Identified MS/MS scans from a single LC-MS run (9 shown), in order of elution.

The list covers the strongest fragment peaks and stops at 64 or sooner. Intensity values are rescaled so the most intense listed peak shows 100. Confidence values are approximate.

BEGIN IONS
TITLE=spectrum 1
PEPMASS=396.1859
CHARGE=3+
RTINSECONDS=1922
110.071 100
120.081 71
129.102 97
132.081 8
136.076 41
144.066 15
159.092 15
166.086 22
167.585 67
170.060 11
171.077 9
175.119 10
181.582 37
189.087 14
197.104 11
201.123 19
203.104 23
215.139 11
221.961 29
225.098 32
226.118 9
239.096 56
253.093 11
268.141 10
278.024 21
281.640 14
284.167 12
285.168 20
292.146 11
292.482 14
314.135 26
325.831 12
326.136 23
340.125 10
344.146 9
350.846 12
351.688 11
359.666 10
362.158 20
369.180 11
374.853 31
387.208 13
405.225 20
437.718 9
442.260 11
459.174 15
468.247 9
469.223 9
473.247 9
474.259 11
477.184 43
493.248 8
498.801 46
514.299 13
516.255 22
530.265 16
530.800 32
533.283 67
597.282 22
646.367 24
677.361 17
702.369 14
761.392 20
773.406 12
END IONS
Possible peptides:
1. HSHDLQRM(+15.99)F (prob. 99%)
Monoisotopic mass: 1185.5349 Da; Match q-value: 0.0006; Taxon: Homo sapiens; Neutral mass: 1185.536 Da; Order not shown by the fragments: H1-S2
Interpreted peaks:
- 110.071: imm. H
- 120.081: imm. F
- 166.086: y1
- 181.582: b3^2
- 197.104: a2
- 225.098: b2
- 239.096: b4^2
- 340.125: int SHD
- 344.146: b3-18
- 359.666: b6^2
- 362.158: b3
- 374.853: precursor-64^3
- 405.225: y3-64
- 437.718: b7^2
- 459.174: b4-18
- 469.223: y3
- 477.184: b4
- 533.283: y4-64
- 597.282: y4
- 646.367: y5-64
- 761.392: y6-64

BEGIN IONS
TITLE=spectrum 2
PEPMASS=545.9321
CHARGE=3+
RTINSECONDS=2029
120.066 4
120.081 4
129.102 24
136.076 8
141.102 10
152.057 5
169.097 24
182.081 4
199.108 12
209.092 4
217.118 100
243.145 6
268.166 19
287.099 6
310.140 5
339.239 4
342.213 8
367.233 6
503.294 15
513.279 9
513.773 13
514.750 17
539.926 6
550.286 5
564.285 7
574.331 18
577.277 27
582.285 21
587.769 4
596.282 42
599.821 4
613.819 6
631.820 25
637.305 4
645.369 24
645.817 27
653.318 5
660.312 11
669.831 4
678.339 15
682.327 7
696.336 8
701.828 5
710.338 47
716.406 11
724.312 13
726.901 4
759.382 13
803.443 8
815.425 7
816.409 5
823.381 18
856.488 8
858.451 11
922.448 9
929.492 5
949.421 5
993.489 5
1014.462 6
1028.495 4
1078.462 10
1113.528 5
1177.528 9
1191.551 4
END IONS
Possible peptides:
1. GGKVM(+15.99)DRPGNYVEPT (prob. 99%)
Monoisotopic mass: 1634.7723 Da; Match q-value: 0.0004; Taxon: Homo sapiens; Neutral mass: 1634.774 Da; Order not shown by the fragments: G1-K3, M5-N10
Interpreted peaks:
- 120.066: y1
- 136.076: imm. Y
- 199.108: y2-18
- 217.118: y2
- 243.145: b3
- 342.213: b4
- 514.750: b10^2
- 539.926: precursor-18^3
- 587.769: b11-17^2
- 596.282: b11^2
- 637.305: b12-17^2
- 645.817: b12^2
- 701.828: b13-17^2
- 710.338: b13^2
- 1028.495: b10
- 1191.551: b11

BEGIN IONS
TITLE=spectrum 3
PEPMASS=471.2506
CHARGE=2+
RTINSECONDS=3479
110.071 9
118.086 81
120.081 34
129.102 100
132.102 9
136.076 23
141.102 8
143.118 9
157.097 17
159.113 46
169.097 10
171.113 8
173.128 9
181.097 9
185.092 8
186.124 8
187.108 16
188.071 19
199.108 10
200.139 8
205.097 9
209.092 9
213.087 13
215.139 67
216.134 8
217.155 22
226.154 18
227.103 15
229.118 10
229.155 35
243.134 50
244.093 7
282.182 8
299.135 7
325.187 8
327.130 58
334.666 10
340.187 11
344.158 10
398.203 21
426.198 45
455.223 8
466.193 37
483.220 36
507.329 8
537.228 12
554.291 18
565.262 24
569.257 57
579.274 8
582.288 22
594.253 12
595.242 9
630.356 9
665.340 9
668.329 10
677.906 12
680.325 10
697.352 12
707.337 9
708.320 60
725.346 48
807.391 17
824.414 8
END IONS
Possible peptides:
1. LEPDNVGVV (prob. 99%)
Monoisotopic mass: 940.4866 Da; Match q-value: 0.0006; Taxon: Homo sapiens; Neutral mass: 940.487 Da; Order not shown by the fragments: L1-E2, D4-N5
Interpreted peaks:
- 118.086: y1
- 215.139: a2
- 217.155: y2
- 243.134: b2
- 327.130: int PDN
- 340.187: b3
- 426.198: int PDNV
- 483.220: int PDNVG
- 569.257: b5
- 582.288: int PDNVGV
- 668.329: b6
- 697.352: a7
- 707.337: b7-18
- 708.320: b7-17
- 725.346: b7
- 807.391: b8-17
- 824.414: b8

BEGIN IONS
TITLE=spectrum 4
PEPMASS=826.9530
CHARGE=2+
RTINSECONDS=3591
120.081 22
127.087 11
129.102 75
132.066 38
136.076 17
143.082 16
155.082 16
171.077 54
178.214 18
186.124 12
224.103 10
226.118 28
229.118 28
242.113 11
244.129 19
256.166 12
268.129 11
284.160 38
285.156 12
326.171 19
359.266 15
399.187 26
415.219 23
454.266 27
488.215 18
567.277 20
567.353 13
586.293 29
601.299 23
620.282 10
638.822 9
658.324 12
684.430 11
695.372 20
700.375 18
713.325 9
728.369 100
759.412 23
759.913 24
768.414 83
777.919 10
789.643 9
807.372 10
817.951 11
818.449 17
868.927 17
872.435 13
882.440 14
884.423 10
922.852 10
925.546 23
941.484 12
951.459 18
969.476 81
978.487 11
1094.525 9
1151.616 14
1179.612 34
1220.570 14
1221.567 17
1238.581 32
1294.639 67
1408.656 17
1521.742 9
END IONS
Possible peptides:
1. RVSQDAAPGSPLDKLV (prob. 90%)
Monoisotopic mass: 1651.8893 Da; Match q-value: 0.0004; Taxon: Homo sapiens; Neutral mass: 1651.891 Da; Order not shown by the fragments: R1-D5, P8-G9, P11-L12, K14-L15
Interpreted peaks:
- 127.087: int PG-28
- 143.082: int AA
- 155.082: int PG
- 224.103: int PGS-18
- 226.118: int APG
- 229.118: int LD
- 242.113: int PGS
- 244.129: int DK
- 326.171: int PLD
- 359.266: y3
- 454.266: y9-18^2
- 567.277: int PGSPLD
- 567.353: int PLDKL
- 586.293: b5
- 638.822: b13-18^2
- 684.430: y6
- 700.375: a7
- 728.369: b7
- 759.412: b15-18^2
- 759.913: b15-18^2 iso1
- 768.414: b15^2
- 817.951: precursor-18^2
- 818.449: precursor-18^2 iso1
- 882.440: b9
- 941.484: a10
- 951.459: b10-18
- 969.476: b10
- 1151.616: a12
- 1179.612: b12
- 1294.639: b13

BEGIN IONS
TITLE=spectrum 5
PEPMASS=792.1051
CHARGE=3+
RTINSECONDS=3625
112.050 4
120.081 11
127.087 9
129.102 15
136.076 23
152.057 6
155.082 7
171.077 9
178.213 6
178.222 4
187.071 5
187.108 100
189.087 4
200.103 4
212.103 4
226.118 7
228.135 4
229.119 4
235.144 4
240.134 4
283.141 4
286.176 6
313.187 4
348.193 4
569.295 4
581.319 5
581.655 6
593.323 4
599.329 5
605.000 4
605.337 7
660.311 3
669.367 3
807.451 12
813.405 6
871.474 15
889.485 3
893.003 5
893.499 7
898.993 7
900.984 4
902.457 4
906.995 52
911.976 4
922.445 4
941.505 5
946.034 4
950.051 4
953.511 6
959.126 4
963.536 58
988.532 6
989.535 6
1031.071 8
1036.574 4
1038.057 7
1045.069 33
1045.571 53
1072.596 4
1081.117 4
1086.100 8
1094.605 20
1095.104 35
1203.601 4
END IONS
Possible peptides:
1. (-17.03)-QERITTTKKGSITSVQAIYVPA (prob. 90%)
Monoisotopic mass: 2373.2904 Da; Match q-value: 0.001; Taxon: Homo sapiens; Neutral mass: 2373.293 Da; Order not shown by the fragments: Q1-T7, K9-V15, P21-A22
Interpreted peaks:
- 136.076: imm. Y
- 171.077: int TS-18
- 187.108: y2
- 189.087: int TS
- 200.103: int QA
- 228.135: int VQ
- 286.176: y3
- 313.187: int QAI
- 348.193: int AIY
- 807.451: b15^2
- 813.405: b7
- 871.474: b16^2
- 906.995: b17^2
- 941.505: b8
- 963.536: b18^2
- 1045.069: b19^2
- 1045.571: b19^2 iso1
- 1094.605: b20^2
- 1095.104: b20^2 iso1

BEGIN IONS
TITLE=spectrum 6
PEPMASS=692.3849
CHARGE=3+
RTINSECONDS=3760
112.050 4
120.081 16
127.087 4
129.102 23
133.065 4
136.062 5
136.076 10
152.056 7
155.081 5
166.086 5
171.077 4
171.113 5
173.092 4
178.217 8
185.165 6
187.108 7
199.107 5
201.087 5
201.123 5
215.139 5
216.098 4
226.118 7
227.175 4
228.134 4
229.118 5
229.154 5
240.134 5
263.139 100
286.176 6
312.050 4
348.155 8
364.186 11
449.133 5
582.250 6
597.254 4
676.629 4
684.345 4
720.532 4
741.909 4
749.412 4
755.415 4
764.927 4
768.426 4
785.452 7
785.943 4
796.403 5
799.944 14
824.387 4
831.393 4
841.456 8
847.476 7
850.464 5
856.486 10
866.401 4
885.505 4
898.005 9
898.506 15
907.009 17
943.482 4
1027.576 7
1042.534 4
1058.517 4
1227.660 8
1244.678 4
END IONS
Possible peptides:
1. KQKTVAELEAEKAATITPF (prob. 90%)
Monoisotopic mass: 2074.1310 Da; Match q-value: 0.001; Taxon: Homo sapiens; Neutral mass: 2074.133 Da; Order not shown by the fragments: K1-E7, L8-E9, A10-E11, K12-A14
Interpreted peaks:
- 120.081: b2-18^2
- 155.081: int AT-18
- 166.086: y1
- 171.113: int VA
- 173.092: int AT
- 199.107: int TP
- 201.087: int AE
- 201.123: int TV
- 215.139: int TI
- 240.134: b2-17
- 263.139: y2
- 286.176: int ATI
- 364.186: y3
- 749.412: b14^2
- 768.426: b7-17
- 785.452: b7
- 799.944: b15^2
- 847.476: b16-18^2
- 856.486: b16^2
- 898.005: b17-18^2
- 898.506: b17-17^2
- 907.009: b17^2
- 1027.576: b9
- 1227.660: b11

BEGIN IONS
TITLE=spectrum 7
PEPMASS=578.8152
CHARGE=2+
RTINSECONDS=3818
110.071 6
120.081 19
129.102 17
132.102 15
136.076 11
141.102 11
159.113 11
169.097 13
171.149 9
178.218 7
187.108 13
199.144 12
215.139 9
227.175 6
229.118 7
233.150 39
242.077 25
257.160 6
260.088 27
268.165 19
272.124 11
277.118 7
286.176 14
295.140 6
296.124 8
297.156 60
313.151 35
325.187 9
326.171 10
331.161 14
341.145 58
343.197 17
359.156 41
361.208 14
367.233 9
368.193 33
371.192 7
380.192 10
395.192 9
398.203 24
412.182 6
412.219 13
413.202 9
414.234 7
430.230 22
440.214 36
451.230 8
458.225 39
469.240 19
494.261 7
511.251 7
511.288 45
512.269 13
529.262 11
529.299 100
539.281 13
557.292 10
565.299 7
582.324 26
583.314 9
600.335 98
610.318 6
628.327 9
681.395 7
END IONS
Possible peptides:
1. GDSVVVAPAQTL (prob. 99%)
Monoisotopic mass: 1155.6136 Da; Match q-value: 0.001; Taxon: Homo sapiens; Neutral mass: 1155.616 Da; Order not shown by the fragments: G1-S3, P8-A9
Interpreted peaks:
- 132.102: y1
- 141.102: int AP-28
- 159.113: int SV-28
- 169.097: int AP
- 171.149: int VV-28
- 187.108: int SV
- 199.144: int VV
- 215.139: y2-18
- 233.150: y2
- 242.077: b3-18
- 260.088: b3
- 268.165: int VAP
- 286.176: int SVV
- 297.156: int PAQ
- 331.161: a4
- 341.145: b4-18
- 343.197: y3-18
- 359.156: b4
- 361.208: y3
- 367.233: int VVAP
- 368.193: int APAQ
- 398.203: int PAQT
- 414.234: y4-18
- 430.230: a5
- 440.214: b5-18
- 458.225: b5
- 511.288: y5-18
- 512.269: y5-17
- 529.299: y5
- 539.281: b6-18
- 557.292: b6
- 582.324: y6-18
- 583.314: y6-17
- 600.335: y6
- 610.318: b7-18
- 628.327: b7
- 681.395: y7-18

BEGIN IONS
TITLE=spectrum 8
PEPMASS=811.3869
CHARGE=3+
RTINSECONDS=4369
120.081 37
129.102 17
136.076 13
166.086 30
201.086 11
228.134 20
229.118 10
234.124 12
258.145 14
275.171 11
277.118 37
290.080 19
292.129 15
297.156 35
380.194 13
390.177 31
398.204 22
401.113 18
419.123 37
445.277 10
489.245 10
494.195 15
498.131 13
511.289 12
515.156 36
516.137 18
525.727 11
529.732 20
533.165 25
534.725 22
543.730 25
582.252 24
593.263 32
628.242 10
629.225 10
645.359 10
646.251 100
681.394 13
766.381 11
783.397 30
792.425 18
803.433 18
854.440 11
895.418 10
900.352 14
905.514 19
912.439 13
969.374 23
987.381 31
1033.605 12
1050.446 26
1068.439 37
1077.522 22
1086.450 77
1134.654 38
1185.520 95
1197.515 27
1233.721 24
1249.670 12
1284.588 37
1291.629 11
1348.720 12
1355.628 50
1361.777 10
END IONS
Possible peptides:
1. DAM(+15.99)GVHTGDSVVVAPAQTLSNAEF (prob. 90%)
Monoisotopic mass: 2431.1326 Da; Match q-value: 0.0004; Taxon: Homo sapiens; Neutral mass: 2431.139 Da; Order not shown by the fragments: D1-D9, P15-E23
Interpreted peaks:
- 120.081: imm. F
- 166.086: y1
- 277.118: y2-18
- 297.156: int PAQ
- 398.204: int PAQT
- 494.195: b10^2
- 511.289: int PAQTL
- 534.725: b11-18^2
- 543.730: b11^2
- 593.263: b12^2
- 900.352: b9
- 969.374: b10-18
- 987.381: b10
- 1068.439: b11-18
- 1077.522: y10
- 1086.450: b11
- 1185.520: b12
- 1284.588: b13
- 1291.629: b14-64
- 1355.628: b14

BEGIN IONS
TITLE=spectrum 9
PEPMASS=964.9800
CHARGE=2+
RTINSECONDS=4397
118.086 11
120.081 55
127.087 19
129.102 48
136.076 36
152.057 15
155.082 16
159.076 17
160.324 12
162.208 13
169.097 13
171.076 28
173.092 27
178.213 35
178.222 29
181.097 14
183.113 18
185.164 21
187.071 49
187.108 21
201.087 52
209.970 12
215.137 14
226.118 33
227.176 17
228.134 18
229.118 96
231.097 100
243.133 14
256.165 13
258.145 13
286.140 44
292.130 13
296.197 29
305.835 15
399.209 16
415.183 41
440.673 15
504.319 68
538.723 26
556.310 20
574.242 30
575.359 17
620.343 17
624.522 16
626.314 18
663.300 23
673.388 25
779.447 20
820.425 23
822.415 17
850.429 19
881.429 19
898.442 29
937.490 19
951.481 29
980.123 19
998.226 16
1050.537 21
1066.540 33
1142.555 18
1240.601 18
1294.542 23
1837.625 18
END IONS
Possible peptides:
1. GEVEFTSLETYKQVAEV (prob. 99%)
Monoisotopic mass: 1927.9415 Da; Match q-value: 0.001; Taxon: Homo sapiens; Neutral mass: 1927.945 Da; Order not shown by the fragments: G1-E2, F5-T6, S7-L8, T10-Y11, K12-E16
Interpreted peaks:
- 118.086: y1
- 120.081: imm. F
- 136.076: imm. Y
- 159.076: a2
- 187.071: b2
- 229.118: y2-18
- 258.145: a3
- 286.140: b3
- 415.183: b4
- 663.300: b6
- 673.388: y6
- 822.415: y14^2
- 937.490: y8
- 1066.540: y9

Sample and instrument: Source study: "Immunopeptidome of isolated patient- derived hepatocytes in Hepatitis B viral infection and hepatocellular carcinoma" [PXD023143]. Derived from Homo sapiens. The sample: extract: HLA-I bound peptides (immunoprecipitation). No digest: the peptides were measured without adding a protease. Run on Orbitrap Fusion Lumos, fragmented with HCD.